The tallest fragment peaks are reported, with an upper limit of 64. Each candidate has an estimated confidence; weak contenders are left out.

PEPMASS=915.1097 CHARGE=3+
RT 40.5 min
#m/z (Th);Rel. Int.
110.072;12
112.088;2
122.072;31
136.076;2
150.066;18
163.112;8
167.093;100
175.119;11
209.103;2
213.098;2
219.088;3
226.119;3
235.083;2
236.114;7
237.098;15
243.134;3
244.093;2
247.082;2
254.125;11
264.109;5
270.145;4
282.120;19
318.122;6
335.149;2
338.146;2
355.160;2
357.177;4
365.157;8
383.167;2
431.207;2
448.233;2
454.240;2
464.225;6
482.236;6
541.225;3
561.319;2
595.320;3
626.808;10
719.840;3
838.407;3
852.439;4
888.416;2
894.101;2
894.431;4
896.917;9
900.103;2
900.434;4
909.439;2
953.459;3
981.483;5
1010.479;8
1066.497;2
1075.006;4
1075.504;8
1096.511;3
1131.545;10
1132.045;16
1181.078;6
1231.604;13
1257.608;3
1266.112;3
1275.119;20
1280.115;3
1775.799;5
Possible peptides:
- (+57.02)-HSTVLENLPQEADRDEYQLLC(+57.02)R: 0.65
- H(+57.02)STVLENLPQEADRDEYQLLC(+57.02)R: 0.25
The peaks do not settle the modification site.
Explained peaks (best match): 175.119 y1, 335.149 y2, 448.233 y3, 561.319 y4, 852.439 y6, 981.483 y7, 1096.511 y8, 626.808 y9 2+, 719.840 y11 2+, 896.917 y14 2+, 953.459 y15 2+, 1010.479 y16 2+, 1075.006 y17 2+, 1131.545 y18 2+, 1181.078 y19 2+, 1231.604 y20 2+, 1275.119 y21 2+, 282.120 b2, 383.167 b3, 482.236 b4, 595.320 b5, 838.407 b7, 318.122 y2-NH3, 431.207 y3-NH3, 1775.799 y14-NH3, 1066.497 y17-NH3 2+, 1266.112 y21-H2O 2+, 264.109 b2-H2O, 365.157 b3-H2O, 464.225 b4-H2O, 167.093 a1, 254.125 a2, 454.240 a4, 909.439 precursor-NH3 3+, 226.119 internal PQ, 243.134 internal LE, 244.093 internal EN, 355.160 internal PQE, 357.177 internal LEN, 541.225 internal PQEAD, 110.072 imm. H, 112.088 imm. R-NH3, 136.076 imm. Y, 1075.504 y17 2+ isotope, 1132.045 y18 2+ isotope

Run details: The origin of the sample is Equus caballus. Digest: trypsin. Instrument | Q Exactive.